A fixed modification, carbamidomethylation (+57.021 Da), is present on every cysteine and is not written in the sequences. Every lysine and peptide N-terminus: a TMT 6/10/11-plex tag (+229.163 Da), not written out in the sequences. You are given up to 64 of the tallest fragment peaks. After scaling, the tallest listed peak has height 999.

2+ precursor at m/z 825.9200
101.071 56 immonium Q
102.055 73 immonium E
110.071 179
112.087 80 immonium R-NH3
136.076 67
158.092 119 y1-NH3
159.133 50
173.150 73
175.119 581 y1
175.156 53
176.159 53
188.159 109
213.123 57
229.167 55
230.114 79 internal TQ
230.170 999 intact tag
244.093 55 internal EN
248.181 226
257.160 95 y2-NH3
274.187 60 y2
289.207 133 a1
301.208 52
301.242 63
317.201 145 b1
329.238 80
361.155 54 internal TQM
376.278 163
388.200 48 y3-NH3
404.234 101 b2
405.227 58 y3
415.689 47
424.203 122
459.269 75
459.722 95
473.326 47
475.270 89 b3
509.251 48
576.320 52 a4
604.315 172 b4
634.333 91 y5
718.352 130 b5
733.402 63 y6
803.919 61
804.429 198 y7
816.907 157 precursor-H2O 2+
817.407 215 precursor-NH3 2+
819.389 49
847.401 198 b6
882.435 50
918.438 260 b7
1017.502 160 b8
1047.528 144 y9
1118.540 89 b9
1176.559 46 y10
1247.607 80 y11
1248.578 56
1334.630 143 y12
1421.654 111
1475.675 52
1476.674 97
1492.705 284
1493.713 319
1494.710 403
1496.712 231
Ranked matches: {"SSAENEAVTQMVR": "very strong, 99%"}
Mods: only the fixed ones; Calculated mass: 1649.8246 Da; Error: +0.5 ppm; Intensity explained: 59%; Bond coverage: 12 of 12; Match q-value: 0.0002; Taxon: Bos taurus; Residues whose order the peaks leave open: none

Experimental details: The material is from Bos taurus. Conditions of this sample: material: serum; time: 12-24 h after calving; mixed groups: retained placenta and physiologic puerperium samples plus pooled internal standard. Digestion enzyme: trypsin. Note that the instrument was Q Exactive.